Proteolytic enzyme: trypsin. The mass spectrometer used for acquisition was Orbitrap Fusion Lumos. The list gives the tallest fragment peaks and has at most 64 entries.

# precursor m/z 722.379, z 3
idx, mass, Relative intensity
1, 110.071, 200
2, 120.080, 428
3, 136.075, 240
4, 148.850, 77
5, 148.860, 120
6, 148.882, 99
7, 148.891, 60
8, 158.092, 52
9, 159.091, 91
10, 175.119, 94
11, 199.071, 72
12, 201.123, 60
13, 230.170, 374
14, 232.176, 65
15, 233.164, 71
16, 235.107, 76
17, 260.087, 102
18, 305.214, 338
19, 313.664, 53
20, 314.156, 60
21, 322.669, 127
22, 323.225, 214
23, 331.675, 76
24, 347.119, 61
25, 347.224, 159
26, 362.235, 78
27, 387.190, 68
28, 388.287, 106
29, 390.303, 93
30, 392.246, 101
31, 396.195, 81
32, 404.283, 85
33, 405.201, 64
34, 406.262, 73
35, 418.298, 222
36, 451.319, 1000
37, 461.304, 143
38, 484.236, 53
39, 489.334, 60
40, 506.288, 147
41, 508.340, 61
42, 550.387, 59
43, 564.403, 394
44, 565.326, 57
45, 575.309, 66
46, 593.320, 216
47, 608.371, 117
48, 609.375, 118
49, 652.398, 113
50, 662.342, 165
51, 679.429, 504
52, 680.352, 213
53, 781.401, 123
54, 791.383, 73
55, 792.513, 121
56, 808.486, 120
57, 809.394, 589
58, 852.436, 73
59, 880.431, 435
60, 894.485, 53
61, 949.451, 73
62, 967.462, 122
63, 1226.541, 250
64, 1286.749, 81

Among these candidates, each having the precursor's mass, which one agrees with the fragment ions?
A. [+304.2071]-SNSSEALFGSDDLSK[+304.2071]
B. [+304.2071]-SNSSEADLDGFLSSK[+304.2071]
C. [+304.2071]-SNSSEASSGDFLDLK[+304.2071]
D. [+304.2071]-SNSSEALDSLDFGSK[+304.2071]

Option C. Matched b and y ions: 7 for A, 7 for B, 12 for C and 7 for D.

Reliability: 99%
Labelled peaks:
120.080 → immonium F
260.087 → internal SGD
305.214 → intact tag
347.119 → internal SSGD
392.246 → b1+
451.319 → y1+
506.288 → b2+
564.403 → y2+
565.326 → a3+
575.309 → b3-H2O+
593.320 → b3+
662.342 → b4-H2O+
679.429 → y3+
680.352 → b4+
781.401 → a5+
791.383 → b5-H2O+
792.513 → y4+
809.394 → b5+
852.436 → a6+
880.431 → b6+
949.451 → b7-H2O+
967.462 → b7+
1226.541 → b10+